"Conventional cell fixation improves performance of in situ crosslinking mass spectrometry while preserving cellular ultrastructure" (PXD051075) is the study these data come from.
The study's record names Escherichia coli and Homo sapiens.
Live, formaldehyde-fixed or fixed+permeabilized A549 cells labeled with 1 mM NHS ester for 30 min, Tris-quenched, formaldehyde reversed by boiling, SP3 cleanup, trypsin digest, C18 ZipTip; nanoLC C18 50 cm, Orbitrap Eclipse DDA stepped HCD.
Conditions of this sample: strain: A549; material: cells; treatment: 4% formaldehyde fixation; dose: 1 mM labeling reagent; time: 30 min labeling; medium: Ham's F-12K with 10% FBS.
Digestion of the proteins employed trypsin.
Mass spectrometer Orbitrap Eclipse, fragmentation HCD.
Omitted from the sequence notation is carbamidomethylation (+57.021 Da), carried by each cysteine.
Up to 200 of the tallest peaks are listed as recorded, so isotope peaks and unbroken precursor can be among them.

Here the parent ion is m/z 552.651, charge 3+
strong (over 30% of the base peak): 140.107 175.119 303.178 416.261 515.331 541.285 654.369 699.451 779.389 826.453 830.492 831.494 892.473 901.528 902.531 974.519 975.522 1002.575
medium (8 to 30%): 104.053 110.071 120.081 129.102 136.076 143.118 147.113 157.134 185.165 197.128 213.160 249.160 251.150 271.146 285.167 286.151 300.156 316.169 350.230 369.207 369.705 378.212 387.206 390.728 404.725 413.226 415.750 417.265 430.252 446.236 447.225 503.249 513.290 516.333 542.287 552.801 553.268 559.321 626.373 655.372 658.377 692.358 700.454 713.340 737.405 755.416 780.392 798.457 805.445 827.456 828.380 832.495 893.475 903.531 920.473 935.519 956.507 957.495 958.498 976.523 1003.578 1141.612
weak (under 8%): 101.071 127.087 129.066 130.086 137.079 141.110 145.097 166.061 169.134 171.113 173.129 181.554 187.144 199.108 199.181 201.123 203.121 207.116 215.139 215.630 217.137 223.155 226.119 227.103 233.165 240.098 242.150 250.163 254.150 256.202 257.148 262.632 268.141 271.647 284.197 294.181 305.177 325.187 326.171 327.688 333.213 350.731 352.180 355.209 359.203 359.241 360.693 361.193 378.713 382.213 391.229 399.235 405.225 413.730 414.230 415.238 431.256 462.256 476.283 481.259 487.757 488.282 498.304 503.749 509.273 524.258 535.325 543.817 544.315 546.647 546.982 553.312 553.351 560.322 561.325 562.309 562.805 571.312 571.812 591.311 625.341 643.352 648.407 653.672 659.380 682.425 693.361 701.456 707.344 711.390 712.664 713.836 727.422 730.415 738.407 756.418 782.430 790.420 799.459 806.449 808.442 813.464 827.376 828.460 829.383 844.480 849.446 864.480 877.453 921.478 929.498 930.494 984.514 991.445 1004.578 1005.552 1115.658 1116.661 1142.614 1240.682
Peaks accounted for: 101.071 [Q immonium]; 104.053 [M immonium]; 175.119 [y1]; 185.165 [int VI-CO]; 187.144 [int LT-CO]; 197.128 [int LT-H2O]; 207.116 [b3++]; 213.160 [int VI]; 215.139 [int LT]; 242.150 [int QL]; 256.202 [int K[+56.0262]V-CO]; 262.632 [b4-NH3++]; 268.141 [b2-NH3]; 271.146 [b4++]; 271.647 [b4++ isotope]; 284.197 [int K[+56.0262]V]; 285.167 [b2]; 286.151 [y2-NH3]; 303.178 [y2]; 316.169 [int MK[+56.0262]]; 327.688 [b5++]; 350.230 [y5++]; 350.731 [y5++ isotope]; 369.207 [b6-H2O++]; 369.705 [b6-H2O++ isotope]; 378.212 [b6++]; 378.713 [b6++ isotope]; 387.206 [int AMK[+56.0262]]; 399.235 [y3-NH3]; 404.725 [b7-H2O++]; 405.225 [b7-H2O++ isotope]; 413.226 [b3]; 414.230 [b3 isotope]; 415.238 [int MK[+56.0262]V]; 415.750 [y6++]; 416.261 [y3]; 417.265 [y3 isotope]; 498.304 [y4-NH3]; 513.290 [a4]; 515.331 [y4]; 516.333 [y4 isotope]; 524.258 [b4-NH3]; 541.285 [b4]; 542.287 [b4 isotope]; 546.647 [precursor-H2O+++]; 546.982 [precursor-H2O+++ isotope]; 562.309 [b9-H2O++]; 571.312 [b9++]; 571.812 [b9++ isotope]; 626.373 [a5]; 654.369 [b5]; 655.372 [b5 isotope]; 682.425 [y5-NH3]; 699.451 [y5]; 700.454 [y5 isotope]; 701.456 [y5 2nd isotope]; 727.422 [a6]; 737.405 [b6-H2O]; 738.407 [b6-H2O isotope]; 755.416 [b6]; 756.418 [b6 isotope]; 798.457 [a7]; 799.459 [a7 isotope]; 808.442 [b7-H2O]; 813.464 [y6-NH3]; 826.453 [b7]; 827.456 [b7 isotope]; 828.460 [b7 2nd isotope]; 830.492 [y6]; 831.494 [y6 isotope]; 832.495 [y6 2nd isotope]; 901.528 [y7]; 902.531 [y7 isotope]; 903.531 [y7 2nd isotope]; 929.498 [a8]; 930.494 [a8 isotope]; 957.495 [b8]; 958.498 [b8 isotope]; 1002.575 [y8]; 1003.578 [y8 isotope]; 1004.578 [y8 2nd isotope]; 1115.658 [y9]; 1116.661 [y9 isotope]; 1141.612 [b9]; 1142.614 [b9 isotope]; 1240.682 [b10]
What it could be:
* RQQQLTAMK[+56.0262]VIQR - low
* RQQQLTAMK[+56.0262]VLQR - low
The sequence fits with Ile and with Leu.
Observed mass: 1654.931 Da